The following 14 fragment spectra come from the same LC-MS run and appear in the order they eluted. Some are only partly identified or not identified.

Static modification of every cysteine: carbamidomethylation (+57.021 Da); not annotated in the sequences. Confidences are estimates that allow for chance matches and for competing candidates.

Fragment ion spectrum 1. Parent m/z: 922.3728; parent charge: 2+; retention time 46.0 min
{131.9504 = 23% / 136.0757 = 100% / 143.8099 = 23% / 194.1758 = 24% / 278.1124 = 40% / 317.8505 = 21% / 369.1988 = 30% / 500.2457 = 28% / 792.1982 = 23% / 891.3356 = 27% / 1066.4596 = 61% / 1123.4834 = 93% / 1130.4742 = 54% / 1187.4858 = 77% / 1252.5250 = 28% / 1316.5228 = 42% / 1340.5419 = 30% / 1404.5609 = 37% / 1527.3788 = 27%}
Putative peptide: GGYYSEGPAADM(ox)EMGHR [highly likely, 85%]; alternatively GGYYSEGPAADMEM(ox)GHR [less likely, 5%]
The peaks do not settle the modification site.
Peaks accounted for, taking the likeliest candidate:
imm. Y	136.0757
b_3+	278.1124
y_3+	369.1988
y_4+	500.2457
y_7+	891.3356
y_11-CH4SO+	1123.4834
y_10+	1130.4742
y_11+	1187.4858
y_12-CH4SO+	1252.5250
y_12+	1316.5228

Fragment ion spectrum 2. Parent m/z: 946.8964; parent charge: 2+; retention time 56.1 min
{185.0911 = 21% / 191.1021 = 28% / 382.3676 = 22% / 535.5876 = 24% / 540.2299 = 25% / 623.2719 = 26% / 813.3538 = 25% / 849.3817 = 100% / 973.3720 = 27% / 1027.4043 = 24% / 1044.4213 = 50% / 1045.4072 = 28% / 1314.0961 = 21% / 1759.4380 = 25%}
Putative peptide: QGEEEAEEAAPETETTTA [about even, 60%]
Peaks accounted for:
y_2+	191.1021
y_8+	849.3817
b_9+	973.3720
b_10-NH3+	1027.4043
b_10+	1044.4213

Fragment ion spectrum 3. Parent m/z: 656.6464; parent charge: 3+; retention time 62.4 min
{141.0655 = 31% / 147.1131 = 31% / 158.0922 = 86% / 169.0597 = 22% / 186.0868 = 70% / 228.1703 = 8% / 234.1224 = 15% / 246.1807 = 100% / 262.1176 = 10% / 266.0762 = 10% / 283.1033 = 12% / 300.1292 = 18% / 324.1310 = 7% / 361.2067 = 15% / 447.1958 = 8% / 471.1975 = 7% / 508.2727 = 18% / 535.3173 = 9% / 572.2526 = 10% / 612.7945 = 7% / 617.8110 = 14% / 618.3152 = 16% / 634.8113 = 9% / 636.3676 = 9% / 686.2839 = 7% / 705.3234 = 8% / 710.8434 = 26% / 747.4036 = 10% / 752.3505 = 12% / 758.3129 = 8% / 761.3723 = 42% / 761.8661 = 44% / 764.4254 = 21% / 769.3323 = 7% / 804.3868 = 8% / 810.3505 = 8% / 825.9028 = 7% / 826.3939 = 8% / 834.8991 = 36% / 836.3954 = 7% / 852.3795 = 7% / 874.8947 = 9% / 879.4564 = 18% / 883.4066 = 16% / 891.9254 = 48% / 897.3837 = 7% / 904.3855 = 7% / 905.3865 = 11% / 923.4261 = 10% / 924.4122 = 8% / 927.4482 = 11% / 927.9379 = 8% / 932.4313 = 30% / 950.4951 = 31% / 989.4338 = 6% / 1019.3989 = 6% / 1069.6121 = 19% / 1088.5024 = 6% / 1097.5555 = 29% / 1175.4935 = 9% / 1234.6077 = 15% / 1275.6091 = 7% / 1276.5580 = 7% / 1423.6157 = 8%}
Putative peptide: NANFTGEHFADQKFDVK [almost certain, 99%]
Peaks accounted for:
y_1+	147.1131
a_2+	158.0922
b_2-NH3+	169.0597
b_2+	186.0868
y_2-H2O+	228.1703
internal NF-CO	234.1224
y_2+	246.1807
internal NF	262.1176
b_3-NH3+	283.1033
b_3+	300.1292
internal GEH	324.1310
y_3+	361.2067
b_4+	447.1958
internal GEHF	471.1975
y_4+	508.2727
y_10++	617.8110
y_10++ isotope	618.3152
y_5+	636.3676
y_12++	710.8434
y_6-NH3+	747.4036
y_13-H2O++	752.3505
y_13++	761.3723
y_6+	764.4254
y_14-H2O++	825.9028
y_14-NH3++	826.3939
y_14++	834.8991
y_7+	879.4564
y_15-NH3++	883.4066
y_15++	891.9254
y_16++	927.4482
y_8+	950.4951
y_9+	1097.5555
y_10+	1234.6077

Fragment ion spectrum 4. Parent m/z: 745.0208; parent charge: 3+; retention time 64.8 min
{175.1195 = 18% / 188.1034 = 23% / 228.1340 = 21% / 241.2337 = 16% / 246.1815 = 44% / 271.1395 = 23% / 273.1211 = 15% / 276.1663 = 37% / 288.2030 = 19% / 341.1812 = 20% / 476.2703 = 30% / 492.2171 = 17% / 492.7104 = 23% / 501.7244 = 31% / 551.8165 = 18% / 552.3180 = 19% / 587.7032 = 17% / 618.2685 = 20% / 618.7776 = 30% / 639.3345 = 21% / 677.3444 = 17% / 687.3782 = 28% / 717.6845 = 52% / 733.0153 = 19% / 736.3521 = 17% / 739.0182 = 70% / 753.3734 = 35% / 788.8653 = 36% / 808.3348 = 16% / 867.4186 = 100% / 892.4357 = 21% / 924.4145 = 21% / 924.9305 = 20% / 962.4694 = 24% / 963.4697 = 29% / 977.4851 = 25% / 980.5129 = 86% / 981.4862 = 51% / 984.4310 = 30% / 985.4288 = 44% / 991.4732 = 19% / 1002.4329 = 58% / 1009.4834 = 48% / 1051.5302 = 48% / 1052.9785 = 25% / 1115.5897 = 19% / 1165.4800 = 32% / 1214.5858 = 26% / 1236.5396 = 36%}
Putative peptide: QSGLGREM(ox)GSYALNNYTEVK [almost certain, 99%]
Peaks accounted for:
a_2+	188.1034
internal LN	228.1340
y_2+	246.1815
b_3+	273.1211
y_4+	476.2703
b_10-NH3++	501.7244
b_12-H2O++	618.2685
b_12-NH3++	618.7776
y_5+	639.3345
y_6-NH3+	736.3521
prec-H2O+++	739.0182
y_6+	753.3734
b_15-H2O++	788.8653
y_7+	867.4186
y_8-NH3+	963.4697
y_18-CH4SO++	977.4851
y_8+	980.5129
b_18-H2O++	985.4288
b_10-NH3+	1002.4329
y_18++	1009.4834
y_9+	1051.5302
b_11-NH3+	1165.4800
y_10+	1214.5858
b_12-NH3+	1236.5396

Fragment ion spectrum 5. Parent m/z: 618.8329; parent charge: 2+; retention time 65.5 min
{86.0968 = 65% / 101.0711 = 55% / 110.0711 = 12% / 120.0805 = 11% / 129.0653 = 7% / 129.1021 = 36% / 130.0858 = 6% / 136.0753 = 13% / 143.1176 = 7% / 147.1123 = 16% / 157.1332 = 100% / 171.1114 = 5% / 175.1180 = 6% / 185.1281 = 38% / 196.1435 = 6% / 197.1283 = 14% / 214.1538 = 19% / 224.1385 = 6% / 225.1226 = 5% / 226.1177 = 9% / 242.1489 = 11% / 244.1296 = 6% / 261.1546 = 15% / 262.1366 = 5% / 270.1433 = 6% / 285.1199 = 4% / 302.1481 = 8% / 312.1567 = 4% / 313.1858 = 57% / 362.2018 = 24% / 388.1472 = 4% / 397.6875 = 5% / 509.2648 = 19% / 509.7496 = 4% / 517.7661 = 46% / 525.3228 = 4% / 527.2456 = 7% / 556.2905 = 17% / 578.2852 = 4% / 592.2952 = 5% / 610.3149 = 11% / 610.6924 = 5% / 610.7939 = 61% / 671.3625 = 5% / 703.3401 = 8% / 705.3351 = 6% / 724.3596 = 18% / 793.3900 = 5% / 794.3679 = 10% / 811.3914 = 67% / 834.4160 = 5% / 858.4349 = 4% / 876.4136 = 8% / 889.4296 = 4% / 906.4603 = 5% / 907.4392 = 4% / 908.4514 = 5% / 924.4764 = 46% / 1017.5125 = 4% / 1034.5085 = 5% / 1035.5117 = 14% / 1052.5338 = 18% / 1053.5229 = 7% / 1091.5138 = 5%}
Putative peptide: AIQISNTFTNK [almost certain, 99%]
Peaks accounted for:
imm. L/I	86.0968
imm. Q	101.0711
imm. F	120.0805
y_1-H2O+	129.1021
y_1-NH3+	130.0858
y_1+	147.1123
a_2+	157.1332
b_2+	185.1281
internal IQ-CO	214.1538
internal IQ	242.1489
y_2-NH3+	244.1296
y_2+	261.1546
b_3+	313.1858
y_3+	362.2018
y_7-NH3++	397.6875
y_4+	509.2648
y_9-H2O++	517.7661
y_5+	610.3149
y_6+	724.3596
y_7-NH3+	794.3679
y_7+	811.3914
b_8-NH3+	858.4349
y_8-H2O+	906.4603
y_8+	924.4764
y_9-NH3+	1035.5117
y_9+	1052.5338

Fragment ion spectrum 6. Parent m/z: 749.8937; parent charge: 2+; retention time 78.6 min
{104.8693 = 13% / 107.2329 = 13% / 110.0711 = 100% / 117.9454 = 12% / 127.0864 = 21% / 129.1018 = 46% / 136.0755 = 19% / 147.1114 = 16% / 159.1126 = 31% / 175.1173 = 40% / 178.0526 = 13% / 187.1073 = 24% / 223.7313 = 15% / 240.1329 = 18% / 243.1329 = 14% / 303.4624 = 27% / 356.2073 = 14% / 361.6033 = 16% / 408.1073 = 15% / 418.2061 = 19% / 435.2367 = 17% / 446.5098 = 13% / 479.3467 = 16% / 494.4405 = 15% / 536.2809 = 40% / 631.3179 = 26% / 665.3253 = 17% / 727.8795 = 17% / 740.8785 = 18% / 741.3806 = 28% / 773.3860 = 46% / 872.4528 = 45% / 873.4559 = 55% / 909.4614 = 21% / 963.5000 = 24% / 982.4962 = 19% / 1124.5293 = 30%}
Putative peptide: VNRFGFIETPYR [highly likely, 90%]
Peaks accounted for:
imm. Y	136.0755
y_1+	175.1173
y_3-NH3+	418.2061
y_3+	435.2367
y_4+	536.2809
y_5+	665.3253
prec-H2O++	740.8785
prec-NH3++	741.3806
b_8+	963.5000
y_8+	982.4962

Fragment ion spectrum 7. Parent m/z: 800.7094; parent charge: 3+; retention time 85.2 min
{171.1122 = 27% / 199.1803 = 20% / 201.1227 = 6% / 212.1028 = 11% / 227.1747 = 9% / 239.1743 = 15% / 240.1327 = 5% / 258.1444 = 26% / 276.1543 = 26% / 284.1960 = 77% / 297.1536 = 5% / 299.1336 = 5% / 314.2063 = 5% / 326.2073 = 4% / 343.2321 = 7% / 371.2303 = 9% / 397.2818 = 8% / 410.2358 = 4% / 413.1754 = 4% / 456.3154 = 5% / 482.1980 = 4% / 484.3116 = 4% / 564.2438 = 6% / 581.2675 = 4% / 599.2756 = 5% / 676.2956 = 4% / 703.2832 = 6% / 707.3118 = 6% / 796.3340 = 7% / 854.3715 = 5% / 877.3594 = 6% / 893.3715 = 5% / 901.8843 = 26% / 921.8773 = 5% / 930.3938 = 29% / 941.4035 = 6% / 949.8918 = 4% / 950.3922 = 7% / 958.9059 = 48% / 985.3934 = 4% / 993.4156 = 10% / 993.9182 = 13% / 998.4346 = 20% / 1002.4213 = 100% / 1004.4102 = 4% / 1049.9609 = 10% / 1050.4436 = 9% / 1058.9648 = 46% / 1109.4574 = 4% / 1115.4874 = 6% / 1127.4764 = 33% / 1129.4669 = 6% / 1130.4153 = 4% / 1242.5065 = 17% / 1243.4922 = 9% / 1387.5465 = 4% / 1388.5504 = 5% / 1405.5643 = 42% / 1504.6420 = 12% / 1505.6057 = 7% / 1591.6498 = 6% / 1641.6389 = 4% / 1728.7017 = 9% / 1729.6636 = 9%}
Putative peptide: GIILSGGPNSVYDEGSFRCDEK [almost certain, 99%]
Peaks accounted for:
b_2+	171.1122
internal II-CO	199.1803
internal LS	201.1227
internal PN	212.1028
internal II	227.1747
y_2-H2O+	258.1444
y_2+	276.1543
b_3+	284.1960
internal PNS	299.1336
internal ILS	314.2063
internal ILSG	371.2303
b_4+	397.2818
a_5+	456.3154
b_5+	484.3116
y_9++	564.2438
internal PNSVYD	676.2956
y_11++	703.2832
y_5+	707.3118
y_13++	796.3340
y_6+	854.3715
y_15-NH3++	893.3715
y_15++	901.8843
y_16-NH3++	921.8773
y_16++	930.3938
y_7+	941.4035
y_17-H2O++	949.8918
y_17-NH3++	950.3922
y_17++	958.9059
y_18-H2O++	993.4156
y_18-NH3++	993.9182
y_8+	998.4346
y_18++	1002.4213
y_19-H2O++	1049.9609
y_19-NH3++	1050.4436
y_19++	1058.9648
y_9-H2O+	1109.4574
y_9+	1127.4764
y_10+	1242.5065
y_11-H2O+	1387.5465
y_11-NH3+	1388.5504
y_11+	1405.5643
y_12+	1504.6420
y_13+	1591.6498

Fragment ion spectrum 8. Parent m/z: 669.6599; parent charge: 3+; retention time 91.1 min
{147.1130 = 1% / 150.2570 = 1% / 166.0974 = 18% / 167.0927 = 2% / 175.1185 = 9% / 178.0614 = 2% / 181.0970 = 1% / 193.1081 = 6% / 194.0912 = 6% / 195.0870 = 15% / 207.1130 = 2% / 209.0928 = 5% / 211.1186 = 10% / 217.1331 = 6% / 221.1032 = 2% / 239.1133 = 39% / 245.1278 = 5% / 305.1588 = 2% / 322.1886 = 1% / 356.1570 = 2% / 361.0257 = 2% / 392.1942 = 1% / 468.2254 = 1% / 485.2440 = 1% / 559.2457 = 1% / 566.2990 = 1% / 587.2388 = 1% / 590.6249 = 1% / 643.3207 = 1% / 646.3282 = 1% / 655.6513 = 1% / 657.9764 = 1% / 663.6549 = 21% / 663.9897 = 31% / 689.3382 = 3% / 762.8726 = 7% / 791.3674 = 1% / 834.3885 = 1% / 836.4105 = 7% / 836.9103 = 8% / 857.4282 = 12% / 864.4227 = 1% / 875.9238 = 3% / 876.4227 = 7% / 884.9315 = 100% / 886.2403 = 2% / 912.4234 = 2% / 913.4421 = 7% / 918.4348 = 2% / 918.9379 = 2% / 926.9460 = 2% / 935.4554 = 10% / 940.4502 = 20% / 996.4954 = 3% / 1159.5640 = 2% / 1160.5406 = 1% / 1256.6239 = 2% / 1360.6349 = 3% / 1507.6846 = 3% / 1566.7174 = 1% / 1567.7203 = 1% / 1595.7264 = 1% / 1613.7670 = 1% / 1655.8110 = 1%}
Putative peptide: HTPFFSNYRPQFYFR [almost certain, 99%]
Peaks accounted for:
y_1+	175.1185
a_2+	211.1186
internal PF-CO	217.1331
b_2-H2O+	221.1032
b_2+	239.1133
internal PF	245.1278
y_2-NH3+	305.1588
y_2+	322.1886
internal PFF	392.1942
y_3-NH3+	468.2254
prec-H2O+++	663.6549
prec-NH3+++	663.9897
y_10++	689.3382
y_11++	762.8726
b_13-H2O++	834.3885
y_12++	836.4105
y_12++ isotope	836.9103
y_6+	857.4282
y_13-H2O++	875.9238
y_13-NH3++	876.4227
y_13++	884.9315
y_14-NH3++	926.9460
y_14++	935.4554
y_7-NH3+	996.4954
y_8-NH3+	1159.5640
y_10-NH3+	1360.6349

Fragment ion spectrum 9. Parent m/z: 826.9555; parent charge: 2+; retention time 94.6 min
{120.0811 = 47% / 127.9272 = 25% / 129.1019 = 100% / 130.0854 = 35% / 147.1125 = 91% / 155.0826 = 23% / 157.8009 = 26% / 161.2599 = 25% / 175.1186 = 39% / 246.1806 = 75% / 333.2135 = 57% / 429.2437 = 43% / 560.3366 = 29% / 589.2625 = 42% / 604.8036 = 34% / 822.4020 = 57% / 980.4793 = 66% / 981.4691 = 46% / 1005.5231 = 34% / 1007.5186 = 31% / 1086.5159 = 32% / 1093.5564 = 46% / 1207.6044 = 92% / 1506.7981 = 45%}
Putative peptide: FRTFVAEELNLSVK [highly likely, 90%]
Peaks accounted for:
imm. F	120.0811
y_1-H2O+	129.1019
y_1-NH3+	130.0854
y_1+	147.1125
y_2+	246.1806
y_3+	333.2135
y_5+	560.3366
b_8+	980.4793
b_9+	1093.5564
b_10+	1207.6044
b_13+	1506.7981

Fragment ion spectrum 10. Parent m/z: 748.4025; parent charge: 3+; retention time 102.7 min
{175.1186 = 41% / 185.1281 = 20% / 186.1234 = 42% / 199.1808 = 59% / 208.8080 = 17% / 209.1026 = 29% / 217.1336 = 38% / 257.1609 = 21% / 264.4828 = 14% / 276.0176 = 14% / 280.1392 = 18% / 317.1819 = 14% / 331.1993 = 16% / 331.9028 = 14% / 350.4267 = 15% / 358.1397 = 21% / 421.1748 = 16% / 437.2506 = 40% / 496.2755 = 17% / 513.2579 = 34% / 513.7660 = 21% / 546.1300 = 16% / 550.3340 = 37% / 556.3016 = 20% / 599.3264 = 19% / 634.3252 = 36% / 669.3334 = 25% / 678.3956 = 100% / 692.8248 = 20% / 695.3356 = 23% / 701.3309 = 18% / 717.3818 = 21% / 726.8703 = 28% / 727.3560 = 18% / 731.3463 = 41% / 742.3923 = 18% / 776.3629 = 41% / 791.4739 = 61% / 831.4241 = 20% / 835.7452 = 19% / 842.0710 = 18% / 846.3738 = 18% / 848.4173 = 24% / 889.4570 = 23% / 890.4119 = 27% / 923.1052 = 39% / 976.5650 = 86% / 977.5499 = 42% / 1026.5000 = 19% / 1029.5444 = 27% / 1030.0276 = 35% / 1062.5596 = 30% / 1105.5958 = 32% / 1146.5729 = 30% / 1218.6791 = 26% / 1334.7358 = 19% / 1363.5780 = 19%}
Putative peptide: GKAGFAHLQDLEGQIQIYVR [almost certain, 99%]
Peaks accounted for:
y_1+	175.1186
b_2+	186.1234
internal AH	209.1026
b_3+	257.1609
y_3+	437.2506
b_10++	513.2579
y_4+	550.3340
b_12++	634.3252
b_7+	669.3334
y_5+	678.3956
b_14++	726.8703
prec-H2O+++	742.3923
y_6+	791.4739
y_8+	976.5650
y_18++	1029.5444
y_9+	1105.5958
y_10+	1218.6791

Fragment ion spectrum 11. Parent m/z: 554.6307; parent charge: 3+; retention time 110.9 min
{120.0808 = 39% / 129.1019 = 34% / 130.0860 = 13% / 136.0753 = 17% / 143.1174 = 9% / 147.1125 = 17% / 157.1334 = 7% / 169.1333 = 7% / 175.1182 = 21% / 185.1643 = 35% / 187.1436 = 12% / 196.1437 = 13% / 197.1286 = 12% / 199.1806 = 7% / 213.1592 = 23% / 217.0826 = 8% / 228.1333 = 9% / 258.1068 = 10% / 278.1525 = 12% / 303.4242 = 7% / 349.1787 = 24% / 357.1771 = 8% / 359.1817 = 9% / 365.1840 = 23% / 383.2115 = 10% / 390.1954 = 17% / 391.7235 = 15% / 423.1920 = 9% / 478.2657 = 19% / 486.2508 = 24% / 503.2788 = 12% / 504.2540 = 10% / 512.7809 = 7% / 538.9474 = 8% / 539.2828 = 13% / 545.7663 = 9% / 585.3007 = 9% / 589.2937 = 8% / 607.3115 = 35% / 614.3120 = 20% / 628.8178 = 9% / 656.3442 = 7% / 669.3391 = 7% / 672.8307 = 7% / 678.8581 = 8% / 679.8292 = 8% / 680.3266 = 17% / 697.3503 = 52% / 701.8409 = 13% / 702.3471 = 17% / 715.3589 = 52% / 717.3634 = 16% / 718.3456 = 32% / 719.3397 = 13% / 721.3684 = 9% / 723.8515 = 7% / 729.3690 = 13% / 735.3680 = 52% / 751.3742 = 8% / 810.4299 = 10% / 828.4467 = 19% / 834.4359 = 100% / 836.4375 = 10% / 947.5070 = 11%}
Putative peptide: KDELQTIVQELSMK [almost certain, 99%]
Peaks accounted for:
y_1-H2O+	129.1019
y_1-NH3+	130.0860
y_1+	147.1125
internal IV-CO	185.1643
internal IV	213.1592
internal VQ	228.1333
internal QE	258.1068
y_2+	278.1525
b_6-H2O++	349.1787
internal VQE	357.1771
y_6-H2O++	359.1817
y_3+	365.1840
y_4+	478.2657
b_4+	486.2508
y_5-H2O+	589.2937
y_5+	607.3115
b_5+	614.3120
b_6-H2O+	697.3503
b_6+	715.3589
y_6-H2O+	717.3634
y_6-NH3+	718.3456
y_6+	735.3680
b_7-H2O+	810.4299
b_7+	828.4467
y_7+	834.4359

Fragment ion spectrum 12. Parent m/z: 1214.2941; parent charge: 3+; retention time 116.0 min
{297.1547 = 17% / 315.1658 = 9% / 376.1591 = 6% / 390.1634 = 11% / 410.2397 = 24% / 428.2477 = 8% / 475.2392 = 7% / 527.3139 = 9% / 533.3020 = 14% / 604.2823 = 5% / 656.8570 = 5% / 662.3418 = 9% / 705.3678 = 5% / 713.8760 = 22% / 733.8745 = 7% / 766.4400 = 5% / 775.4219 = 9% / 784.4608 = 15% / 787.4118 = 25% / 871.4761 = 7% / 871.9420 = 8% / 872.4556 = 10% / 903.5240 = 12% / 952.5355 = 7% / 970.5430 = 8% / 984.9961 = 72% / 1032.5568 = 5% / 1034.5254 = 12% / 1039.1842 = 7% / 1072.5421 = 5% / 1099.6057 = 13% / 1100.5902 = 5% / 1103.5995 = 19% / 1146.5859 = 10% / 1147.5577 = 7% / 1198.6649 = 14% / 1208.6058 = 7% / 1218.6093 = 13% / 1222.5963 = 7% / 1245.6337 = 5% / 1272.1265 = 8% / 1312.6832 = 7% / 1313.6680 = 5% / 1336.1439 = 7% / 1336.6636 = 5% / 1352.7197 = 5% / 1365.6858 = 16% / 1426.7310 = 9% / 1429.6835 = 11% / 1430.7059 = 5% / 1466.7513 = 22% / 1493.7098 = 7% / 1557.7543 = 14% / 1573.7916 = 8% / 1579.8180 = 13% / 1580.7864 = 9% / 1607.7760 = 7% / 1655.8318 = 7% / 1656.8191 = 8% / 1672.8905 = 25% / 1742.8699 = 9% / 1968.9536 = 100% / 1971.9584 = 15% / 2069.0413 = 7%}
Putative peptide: NLSIVKESVEVNNFVPEYLTFDAEKLEGSLTR [almost certain, 99%]
Peaks accounted for:
b_3-H2O+	297.1547
b_3+	315.1658
internal NNF	376.1591
internal PEY	390.1634
b_4-H2O+	410.2397
b_4+	428.2477
b_5+	527.3139
y_5+	533.3020
b_12++	656.8570
y_6+	662.3418
b_13-NH3++	705.3678
b_13++	713.8760
y_13++	733.8745
b_7-H2O+	766.4400
y_7+	775.4219
b_7+	784.4608
b_14++	787.4118
b_8+	871.4761
y_15++	871.9420
y_8+	903.5240
b_9-H2O+	952.5355
b_9+	970.5430
y_17++	984.9961
y_9+	1032.5568
y_18++	1034.5254
b_10+	1099.6057
y_10+	1103.5995
b_11+	1198.6649
prec-NH3+++	1208.6058
y_11+	1218.6093
b_12+	1312.6832
y_23++	1336.1439
y_12+	1365.6858
b_13+	1426.7310
y_13+	1466.7513
y_26++	1493.7098
y_27++	1557.7543
b_14+	1573.7916
y_14+	1579.8180
b_15-NH3+	1655.8318
b_15+	1672.8905
y_15+	1742.8699
y_17+	1968.9536

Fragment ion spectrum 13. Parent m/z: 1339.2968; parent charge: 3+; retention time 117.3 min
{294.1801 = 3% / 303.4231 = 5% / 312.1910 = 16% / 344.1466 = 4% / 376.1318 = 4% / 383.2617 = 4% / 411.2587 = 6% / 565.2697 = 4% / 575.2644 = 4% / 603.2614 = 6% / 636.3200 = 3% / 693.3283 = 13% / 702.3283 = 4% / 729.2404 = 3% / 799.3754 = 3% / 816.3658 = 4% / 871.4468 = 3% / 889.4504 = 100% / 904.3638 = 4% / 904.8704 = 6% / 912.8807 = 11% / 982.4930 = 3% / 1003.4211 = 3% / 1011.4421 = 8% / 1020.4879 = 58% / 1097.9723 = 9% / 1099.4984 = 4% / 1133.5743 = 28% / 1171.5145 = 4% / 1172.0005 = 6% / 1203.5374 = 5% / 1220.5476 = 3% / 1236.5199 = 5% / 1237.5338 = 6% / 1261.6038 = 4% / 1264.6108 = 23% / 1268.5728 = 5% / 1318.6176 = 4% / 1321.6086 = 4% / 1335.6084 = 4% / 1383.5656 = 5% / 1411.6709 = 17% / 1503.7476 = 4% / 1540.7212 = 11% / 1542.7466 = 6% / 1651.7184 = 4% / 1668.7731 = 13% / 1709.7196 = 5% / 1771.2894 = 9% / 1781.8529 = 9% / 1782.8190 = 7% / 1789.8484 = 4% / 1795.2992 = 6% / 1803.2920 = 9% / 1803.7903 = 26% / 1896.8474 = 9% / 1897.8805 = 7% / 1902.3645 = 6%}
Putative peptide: TLPVPMM(ox)NIVNGGEHADNNVDIQEFMIMPVGAENFR [about even, 50%]; alternatively TLPVPM(ox)MNIVNGGEHADNNVDIQEFMIMPVGAENFR [about even, 40%]
The peaks do not settle the modification site.
Peaks accounted for, taking the likeliest candidate:
b_3-H2O+	294.1801
b_3+	312.1910
internal PMM(ox)	376.1318
a_4+	383.2617
b_4+	411.2587
y_4+	565.2697
internal PMM(ox)NI	603.2614
y_6+	693.3283
internal PMM(ox)NIV	702.3283
y_8-H2O+	871.4468
y_8+	889.4504
y_9+	1020.4879
y_10+	1133.5743
y_11+	1264.6108
y_12+	1411.6709
y_13+	1540.7212
y_14+	1668.7731
y_15+	1781.8529
y_32++	1803.2920
y_32++ isotope	1803.7903

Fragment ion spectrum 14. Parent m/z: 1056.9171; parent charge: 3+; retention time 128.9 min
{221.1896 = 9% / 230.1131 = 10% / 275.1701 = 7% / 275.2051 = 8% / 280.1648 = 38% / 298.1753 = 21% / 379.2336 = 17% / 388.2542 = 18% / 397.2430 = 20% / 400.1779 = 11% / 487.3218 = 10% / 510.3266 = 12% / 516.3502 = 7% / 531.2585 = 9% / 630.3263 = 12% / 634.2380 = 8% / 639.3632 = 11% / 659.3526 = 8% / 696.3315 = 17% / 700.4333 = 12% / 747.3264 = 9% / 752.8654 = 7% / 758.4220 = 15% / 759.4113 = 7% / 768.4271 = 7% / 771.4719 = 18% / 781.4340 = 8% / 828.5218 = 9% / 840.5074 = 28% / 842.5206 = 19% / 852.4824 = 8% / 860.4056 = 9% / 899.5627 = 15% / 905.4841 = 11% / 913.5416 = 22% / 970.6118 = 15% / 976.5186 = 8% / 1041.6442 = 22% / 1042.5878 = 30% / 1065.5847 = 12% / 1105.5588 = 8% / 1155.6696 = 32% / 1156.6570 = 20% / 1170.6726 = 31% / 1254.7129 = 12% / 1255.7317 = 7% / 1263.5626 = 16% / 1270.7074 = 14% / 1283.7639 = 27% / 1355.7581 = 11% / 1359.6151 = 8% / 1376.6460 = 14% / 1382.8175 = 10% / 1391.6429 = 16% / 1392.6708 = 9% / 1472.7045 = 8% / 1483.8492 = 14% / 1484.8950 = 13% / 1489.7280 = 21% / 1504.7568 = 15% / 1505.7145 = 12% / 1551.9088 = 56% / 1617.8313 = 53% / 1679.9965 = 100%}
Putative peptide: KIGMTQVFAENGDLIPVTVIEAAANVVLQK [highly likely, 90%]
Peaks accounted for:
y_2+	275.1701
internal PVT-H2O	280.1648
internal PVT	298.1753
y_3+	388.2542
internal PVTV	397.2430
y_4+	487.3218
internal PVTVI	510.3266
b_6+	659.3526
b_13++	696.3315
y_6+	700.4333
b_14++	752.8654
b_7+	758.4220
y_7+	771.4719
b_8+	905.4841
y_9+	913.5416
b_9+	976.5186
y_10+	1042.5878
b_10+	1105.5588
y_11+	1155.6696
b_13+	1391.6429
b_14+	1504.7568
y_15+	1551.9088
b_15+	1617.8313

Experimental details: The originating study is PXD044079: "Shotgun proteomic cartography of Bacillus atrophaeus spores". Sample: Bacillus atrophaeus ATCC 9372. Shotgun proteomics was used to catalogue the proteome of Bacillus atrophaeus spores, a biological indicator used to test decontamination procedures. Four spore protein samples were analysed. Recorded for this sample: strain: ATCC 9372; material: spores; extract: SDS-PAGE single band, trypsin digest. The protein sample was treated with trypsin for digestion. Instrument for these spectra: Q Exactive HF.